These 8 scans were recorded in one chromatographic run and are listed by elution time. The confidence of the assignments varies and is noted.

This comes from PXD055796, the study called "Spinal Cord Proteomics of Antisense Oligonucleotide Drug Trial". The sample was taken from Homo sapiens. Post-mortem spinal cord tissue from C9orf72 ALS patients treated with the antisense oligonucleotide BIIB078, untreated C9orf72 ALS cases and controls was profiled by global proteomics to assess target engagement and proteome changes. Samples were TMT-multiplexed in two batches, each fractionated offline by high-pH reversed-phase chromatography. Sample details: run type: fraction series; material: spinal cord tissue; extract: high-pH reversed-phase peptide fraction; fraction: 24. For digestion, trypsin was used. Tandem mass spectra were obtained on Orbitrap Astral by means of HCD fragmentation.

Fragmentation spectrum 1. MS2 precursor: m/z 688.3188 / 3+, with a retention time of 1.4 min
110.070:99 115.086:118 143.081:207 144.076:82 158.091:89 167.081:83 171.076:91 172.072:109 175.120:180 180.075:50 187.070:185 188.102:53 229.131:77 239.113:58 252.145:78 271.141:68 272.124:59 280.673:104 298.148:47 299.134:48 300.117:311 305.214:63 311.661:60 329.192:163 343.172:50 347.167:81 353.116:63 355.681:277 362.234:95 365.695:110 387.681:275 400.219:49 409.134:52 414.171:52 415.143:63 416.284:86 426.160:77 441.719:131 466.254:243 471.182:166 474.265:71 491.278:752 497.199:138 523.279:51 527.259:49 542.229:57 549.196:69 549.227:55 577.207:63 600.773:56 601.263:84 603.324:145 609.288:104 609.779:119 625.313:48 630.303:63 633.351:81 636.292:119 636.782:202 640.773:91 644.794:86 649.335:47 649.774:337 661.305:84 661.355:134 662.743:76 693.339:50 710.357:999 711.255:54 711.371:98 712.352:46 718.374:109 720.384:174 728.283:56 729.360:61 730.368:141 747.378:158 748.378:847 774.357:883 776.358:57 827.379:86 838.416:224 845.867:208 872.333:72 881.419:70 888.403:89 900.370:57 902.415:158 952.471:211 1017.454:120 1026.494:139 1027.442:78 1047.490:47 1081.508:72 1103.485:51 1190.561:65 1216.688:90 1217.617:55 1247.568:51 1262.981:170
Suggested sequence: (+304.21)-GEP(+15.99)GSP(+15.99)GENGAP(+15.99)GQM(+15.99)GPR
Probability: 75%
Matched peaks:
- 158.091: y1-NH3
- 175.120: y1
- 299.134: int. P(+15.99)GQ
- 300.117: int. EP(+15.99)G
- 305.214: cleaved tag
- 329.192: y3
- 355.681: y7-CH4SO^2+
- 362.234: b1
- 387.681: y7^2+
- 471.182: int. P(+15.99)GENG
- 491.278: b2
- 633.351: a4
- 649.774: y13-NH3^2+
- 661.305: y6
- 661.355: b4
- 710.357: y7-CH4SO
- 720.384: a5
- 730.368: b5-H2O
- 748.378: b5
- 774.357: y7
- 838.416: y9-CH4SO
- 902.415: y9
- 1047.490: b8
- 1081.508: y11-CH4SO

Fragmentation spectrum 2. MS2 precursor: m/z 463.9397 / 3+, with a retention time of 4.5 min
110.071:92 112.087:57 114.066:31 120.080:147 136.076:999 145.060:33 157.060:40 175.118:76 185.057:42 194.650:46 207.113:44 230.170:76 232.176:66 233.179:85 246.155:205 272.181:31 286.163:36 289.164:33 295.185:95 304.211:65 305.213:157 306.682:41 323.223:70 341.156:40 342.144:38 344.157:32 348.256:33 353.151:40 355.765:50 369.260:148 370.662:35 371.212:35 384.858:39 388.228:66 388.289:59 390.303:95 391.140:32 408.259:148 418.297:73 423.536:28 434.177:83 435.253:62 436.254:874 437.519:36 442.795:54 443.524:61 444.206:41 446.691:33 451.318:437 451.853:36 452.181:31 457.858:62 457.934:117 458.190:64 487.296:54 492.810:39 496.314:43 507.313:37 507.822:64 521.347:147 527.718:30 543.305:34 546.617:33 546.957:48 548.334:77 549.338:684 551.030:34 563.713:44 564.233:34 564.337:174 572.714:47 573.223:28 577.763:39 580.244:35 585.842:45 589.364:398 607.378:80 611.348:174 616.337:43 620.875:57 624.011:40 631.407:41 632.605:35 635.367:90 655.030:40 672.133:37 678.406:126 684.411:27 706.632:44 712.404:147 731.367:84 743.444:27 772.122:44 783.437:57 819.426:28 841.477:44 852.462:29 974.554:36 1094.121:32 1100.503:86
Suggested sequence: (+304.21)-MIYASS(-18.01)K(+304.21)
Probability: 45%
Competing matches: (+304.21)-MIYAS(-18.01)SK(+304.21), 40%
These differ only in where the modification sits.
Matched peaks (top candidate):
- 136.076: imm(Y)
- 157.060: int. SS(-18.01)
- 295.185: y3-H2O^2+
- 305.213: cleaved tag
- 408.259: a1
- 436.254: b1
- 451.318: y1
- 457.934: p-H2O^3+
- 521.347: a2
- 549.338: b2
- 589.364: y3-H2O
- 607.378: y3
- 678.406: y4
- 684.411: a3
- 712.404: b3
- 783.437: b4
- 841.477: y5
- 852.462: b5-H2O

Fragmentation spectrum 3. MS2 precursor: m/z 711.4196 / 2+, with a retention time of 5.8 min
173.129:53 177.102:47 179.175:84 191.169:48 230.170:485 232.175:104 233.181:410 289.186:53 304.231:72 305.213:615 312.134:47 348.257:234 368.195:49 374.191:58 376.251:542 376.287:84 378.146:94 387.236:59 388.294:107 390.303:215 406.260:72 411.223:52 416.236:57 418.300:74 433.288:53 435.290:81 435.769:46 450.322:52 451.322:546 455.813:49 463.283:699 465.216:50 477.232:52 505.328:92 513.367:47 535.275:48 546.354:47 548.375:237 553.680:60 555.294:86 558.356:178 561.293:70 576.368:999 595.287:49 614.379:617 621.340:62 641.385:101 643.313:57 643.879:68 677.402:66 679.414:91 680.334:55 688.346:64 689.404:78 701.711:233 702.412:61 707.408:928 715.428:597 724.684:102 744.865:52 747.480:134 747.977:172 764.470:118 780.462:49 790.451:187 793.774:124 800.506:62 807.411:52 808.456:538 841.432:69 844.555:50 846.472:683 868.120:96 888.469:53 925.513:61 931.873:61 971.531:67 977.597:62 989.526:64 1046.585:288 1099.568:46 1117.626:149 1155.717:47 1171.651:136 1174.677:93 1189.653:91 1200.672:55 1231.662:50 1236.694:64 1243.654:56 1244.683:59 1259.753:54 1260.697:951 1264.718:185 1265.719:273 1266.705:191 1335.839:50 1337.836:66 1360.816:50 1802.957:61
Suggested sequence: (+304.21)-ASLMTYK(+304.21)
Probability: 99%
Matched peaks:
- 305.213: cleaved tag
- 348.257: a1
- 376.251: b1
- 435.290: a2
- 451.322: y1
- 463.283: b2
- 548.375: a3
- 558.356: b3-H2O
- 576.368: b3
- 614.379: y2
- 679.414: a4
- 689.404: b4-H2O
- 702.412: p-H2O^2+
- 707.408: b4
- 715.428: y3
- 780.462: a5
- 790.451: b5-H2O
- 808.456: b5
- 846.472: y4
- 971.531: b6
- 1046.585: y6

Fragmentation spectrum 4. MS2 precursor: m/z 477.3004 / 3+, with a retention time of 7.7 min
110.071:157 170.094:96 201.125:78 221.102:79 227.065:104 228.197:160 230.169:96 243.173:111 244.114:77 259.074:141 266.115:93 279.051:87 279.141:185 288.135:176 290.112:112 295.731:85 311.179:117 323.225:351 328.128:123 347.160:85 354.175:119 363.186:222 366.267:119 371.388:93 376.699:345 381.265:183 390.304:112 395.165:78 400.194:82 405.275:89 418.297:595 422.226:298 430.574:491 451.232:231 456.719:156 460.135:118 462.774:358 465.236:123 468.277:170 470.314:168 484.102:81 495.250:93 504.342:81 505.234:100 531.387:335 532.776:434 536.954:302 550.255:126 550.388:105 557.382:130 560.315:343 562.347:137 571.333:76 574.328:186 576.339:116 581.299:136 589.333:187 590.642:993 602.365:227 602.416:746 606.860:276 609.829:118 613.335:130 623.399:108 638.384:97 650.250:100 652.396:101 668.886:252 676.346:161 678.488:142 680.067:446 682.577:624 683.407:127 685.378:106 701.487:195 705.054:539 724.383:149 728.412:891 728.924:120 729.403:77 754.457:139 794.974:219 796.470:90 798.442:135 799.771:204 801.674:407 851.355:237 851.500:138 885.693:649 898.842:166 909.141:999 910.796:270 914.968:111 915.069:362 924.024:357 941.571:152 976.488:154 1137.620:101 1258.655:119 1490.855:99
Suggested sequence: (+304.21)-LLAVPAANTVR at M+1
Probability: 95%
Matched peaks:
- 390.304: a1
- 418.297: b1
- 531.387: b2
- 560.315: y5
- 602.416: b3
- 613.335: y6-H2O
- 701.487: b4
- 728.412: y7

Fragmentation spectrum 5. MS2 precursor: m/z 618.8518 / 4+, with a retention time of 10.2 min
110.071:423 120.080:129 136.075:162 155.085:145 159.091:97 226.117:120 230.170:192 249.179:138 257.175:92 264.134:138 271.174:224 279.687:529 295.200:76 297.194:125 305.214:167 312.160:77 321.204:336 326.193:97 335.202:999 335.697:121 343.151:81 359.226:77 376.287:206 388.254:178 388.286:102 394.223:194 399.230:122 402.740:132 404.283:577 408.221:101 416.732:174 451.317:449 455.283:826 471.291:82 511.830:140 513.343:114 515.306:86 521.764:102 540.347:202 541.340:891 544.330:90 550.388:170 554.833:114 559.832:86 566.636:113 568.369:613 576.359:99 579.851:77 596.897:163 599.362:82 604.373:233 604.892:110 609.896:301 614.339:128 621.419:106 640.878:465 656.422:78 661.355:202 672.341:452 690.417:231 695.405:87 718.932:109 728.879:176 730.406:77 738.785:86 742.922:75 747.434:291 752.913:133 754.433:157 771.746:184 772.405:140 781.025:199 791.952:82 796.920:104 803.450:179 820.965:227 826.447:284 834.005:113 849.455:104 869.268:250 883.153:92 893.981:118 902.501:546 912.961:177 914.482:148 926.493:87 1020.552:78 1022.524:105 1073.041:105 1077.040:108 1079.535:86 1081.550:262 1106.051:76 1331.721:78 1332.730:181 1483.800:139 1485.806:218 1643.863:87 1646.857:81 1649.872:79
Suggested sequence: (+304.21)-VHQYFNVELIQPGAVK(+304.21) with a sodium ion in place of a proton (+21.982 Da) (unlocalised)
Probability: 90%
Matched peaks:
- 110.071: imm(H)
- 120.080: imm(F)
- 136.075: imm(Y)
- 226.117: int. QP
- 271.174: b2^2+
- 305.214: cleaved tag
- 326.193: b3-H2O^2+
- 335.202: b3^2+
- 376.287: a1
- 388.254: y5^2+
- 404.283: b1
- 408.221: b4-NH3^2+
- 416.732: b4^2+
- 451.317: y1
- 513.343: a2
- 541.340: b2
- 550.388: y2
- 614.339: p-H2O^4+
- 621.419: y3
- 640.878: y9^2+
- 672.341: b8^2+
- 690.417: y10^2+
- 728.879: b9^2+
- 747.434: y11^2+
- 820.965: y12^2+
- 849.455: b11^2+
- 893.981: y13-NH3^2+
- 902.501: y13^2+
- 926.493: b13^2+

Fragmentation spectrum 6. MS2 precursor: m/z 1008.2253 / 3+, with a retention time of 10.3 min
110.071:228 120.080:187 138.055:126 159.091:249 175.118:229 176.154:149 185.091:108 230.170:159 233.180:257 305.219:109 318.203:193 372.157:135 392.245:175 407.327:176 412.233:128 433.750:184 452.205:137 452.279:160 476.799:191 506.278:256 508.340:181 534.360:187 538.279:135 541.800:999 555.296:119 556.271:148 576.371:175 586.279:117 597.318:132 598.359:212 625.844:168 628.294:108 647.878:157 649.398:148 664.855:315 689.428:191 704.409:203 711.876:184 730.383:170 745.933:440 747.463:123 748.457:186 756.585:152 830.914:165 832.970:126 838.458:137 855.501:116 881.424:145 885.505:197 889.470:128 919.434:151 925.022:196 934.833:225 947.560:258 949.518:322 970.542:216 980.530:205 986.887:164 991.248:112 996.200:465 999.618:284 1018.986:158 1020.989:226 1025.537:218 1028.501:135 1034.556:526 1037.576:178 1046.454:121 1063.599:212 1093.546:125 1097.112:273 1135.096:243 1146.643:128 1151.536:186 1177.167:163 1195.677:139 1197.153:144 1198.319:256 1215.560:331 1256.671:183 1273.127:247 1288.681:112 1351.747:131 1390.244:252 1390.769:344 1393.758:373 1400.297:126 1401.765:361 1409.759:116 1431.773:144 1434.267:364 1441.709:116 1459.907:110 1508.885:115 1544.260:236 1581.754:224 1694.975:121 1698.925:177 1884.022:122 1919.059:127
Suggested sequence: (+304.21)-LEAQHQALVTLWHQLHVDM(+15.99)K(+304.21) at M+1
Probability: 25%
Matched peaks:
- 110.071: imm(H)
- 159.091: imm(W)
- 452.205: int. WHQ
- 506.278: b6^2+
- 534.360: y2-CH4SO
- 538.279: int. TLWH
- 541.800: b7^2+
- 598.359: y2
- 647.878: b9^2+
- 745.933: b11-H2O^2+
- 748.457: y4-CH4SO
- 949.518: y5
- 970.542: y13^2+
- 980.530: b14^2+
- 1097.112: b16-NH3^2+
- 1146.643: b17-NH3^2+
- 1195.677: b8
- 1508.885: b11
- 1694.975: b12

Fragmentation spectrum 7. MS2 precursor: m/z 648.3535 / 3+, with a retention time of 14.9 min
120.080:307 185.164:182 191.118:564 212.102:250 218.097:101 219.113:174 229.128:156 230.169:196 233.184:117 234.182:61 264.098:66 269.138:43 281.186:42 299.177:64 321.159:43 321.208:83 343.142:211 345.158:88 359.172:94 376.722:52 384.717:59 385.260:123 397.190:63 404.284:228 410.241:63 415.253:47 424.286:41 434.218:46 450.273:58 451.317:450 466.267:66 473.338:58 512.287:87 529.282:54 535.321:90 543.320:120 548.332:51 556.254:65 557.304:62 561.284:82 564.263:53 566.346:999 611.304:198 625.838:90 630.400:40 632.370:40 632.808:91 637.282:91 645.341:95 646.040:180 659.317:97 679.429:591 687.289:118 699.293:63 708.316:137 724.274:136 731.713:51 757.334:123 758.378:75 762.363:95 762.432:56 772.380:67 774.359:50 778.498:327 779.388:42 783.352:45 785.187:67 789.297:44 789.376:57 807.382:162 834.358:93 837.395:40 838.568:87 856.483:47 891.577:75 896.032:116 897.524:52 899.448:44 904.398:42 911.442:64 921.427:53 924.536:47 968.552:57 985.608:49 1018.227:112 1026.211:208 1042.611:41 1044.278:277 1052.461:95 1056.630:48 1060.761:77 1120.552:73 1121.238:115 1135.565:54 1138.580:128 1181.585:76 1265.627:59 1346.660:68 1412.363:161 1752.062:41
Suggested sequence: AFFPNMVNMIVLDK(+304.21)
Probability: 99%
Matched peaks:
- 120.080: imm(F)
- 191.118: a2
- 219.113: b2
- 343.142: int. PNM
- 345.158: int. NMV
- 359.172: int. FPN
- 451.317: y1
- 548.332: y2-H2O
- 556.254: int. PNMVN
- 566.346: y2
- 679.429: y3
- 687.289: int. PNMVNM
- 708.316: b6
- 778.498: y4
- 779.388: a7
- 789.376: b7-H2O
- 807.382: b7
- 891.577: y5
- 904.398: b8-NH3
- 921.427: b8
- 1052.461: b9

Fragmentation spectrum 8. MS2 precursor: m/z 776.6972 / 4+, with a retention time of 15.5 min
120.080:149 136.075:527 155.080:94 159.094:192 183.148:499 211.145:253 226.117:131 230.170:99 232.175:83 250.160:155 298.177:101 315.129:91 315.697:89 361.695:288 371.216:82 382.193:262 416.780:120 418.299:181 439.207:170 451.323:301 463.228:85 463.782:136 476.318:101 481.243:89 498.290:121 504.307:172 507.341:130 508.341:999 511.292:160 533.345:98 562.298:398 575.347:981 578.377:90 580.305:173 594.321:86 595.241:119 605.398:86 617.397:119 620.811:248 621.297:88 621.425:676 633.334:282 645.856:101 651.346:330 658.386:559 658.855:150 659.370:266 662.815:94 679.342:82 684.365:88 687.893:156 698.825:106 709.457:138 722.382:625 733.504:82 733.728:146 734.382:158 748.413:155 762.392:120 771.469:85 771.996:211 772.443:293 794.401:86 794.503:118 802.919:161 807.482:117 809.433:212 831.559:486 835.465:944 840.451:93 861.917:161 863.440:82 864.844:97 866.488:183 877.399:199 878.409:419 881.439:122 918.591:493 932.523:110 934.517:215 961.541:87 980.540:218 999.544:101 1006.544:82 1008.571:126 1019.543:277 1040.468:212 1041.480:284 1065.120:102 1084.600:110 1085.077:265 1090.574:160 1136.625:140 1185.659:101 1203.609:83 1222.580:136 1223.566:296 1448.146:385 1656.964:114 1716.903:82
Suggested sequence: (+304.21)-GAAAM(+15.99)IPGPQ(+0.98)TVATEIRSLSPIIGK(+304.21)
Probability: 75%
Competing matches: (+304.21)-GAAAM(+15.99)IPGPQTVATEIRSLSPIIGK(+304.21) at M+1, 5%; (+304.21)-GAAAM(+15.99)IPGPQTVATEIR(+0.98)SLSPIIGK(+304.21), 5%
Matched peaks (top candidate):
- 298.177: int. LSP
- 451.323: y1
- 476.318: a3
- 504.307: b3
- 507.341: y7-H2O^2+
- 508.341: y2
- 575.347: b4
- 621.425: y3
- 658.386: b5-CH4SO
- 722.382: b5
- 771.469: b6-CH4SO
- 772.443: p-NH3^4+
- 831.559: y5
- 835.465: b6
- 918.591: y6
- 932.523: b7
- 1084.600: b19-H2O^2+
- 1085.077: b19-NH3^2+
- 1185.659: b21^2+
- 1716.903: b15